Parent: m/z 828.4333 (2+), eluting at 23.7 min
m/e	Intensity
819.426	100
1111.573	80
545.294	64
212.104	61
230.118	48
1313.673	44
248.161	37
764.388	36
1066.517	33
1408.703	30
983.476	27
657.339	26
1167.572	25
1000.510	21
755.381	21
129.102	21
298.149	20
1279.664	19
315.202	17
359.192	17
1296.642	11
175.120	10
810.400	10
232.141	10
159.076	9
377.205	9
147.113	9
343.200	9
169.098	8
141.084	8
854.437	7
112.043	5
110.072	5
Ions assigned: 147.11 y1 +K | 248.16 y2 +T | 377.21 y3 +E | 545.29 y5 +PA | 1313.67 y11 | 657.34 y11^2+ | 159.08 b2 +AS | 343.20 b4 +AL | 854.44 b8 | 983.48 b9 +E | 1111.57 b10 +K | 1279.66 b12 +PA | 1408.70 b13 +E | 755.38 b14^2+ +T | 129.10 y1-H2O | 359.19 y3-H2O | 1296.64 y11-NH3 | 212.10 b3-H2O | 315.20 a4 | 819.43 precursor-H2O^2+ | 169.10 int(PA)
Candidate peptides:
#1 ASALPEREEKPAETK (confidence 0.99)
Theoretical neutral mass: 1654.8526 Da
Mass error: -0.3 ppm
Matched intensity: 73%
Bond coverage: 8 of 14
Protein: LIM domain and actin binding 1 (LIMA1, A0A8V0ZRF8)
Organism: Gallus gallus
Residues the ladder does not order: A1-S2, A3-L4, P5-E8, P11-A12

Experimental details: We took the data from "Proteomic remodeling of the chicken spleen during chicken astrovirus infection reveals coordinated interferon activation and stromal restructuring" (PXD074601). Species of origin: Gallus gallus. Conditions of this sample: strain: specific-pathogen-free White Leghorn; material: spleen; time: 4 days post-infection. Protein cleavage by trypsin. Data acquired on Q Exactive.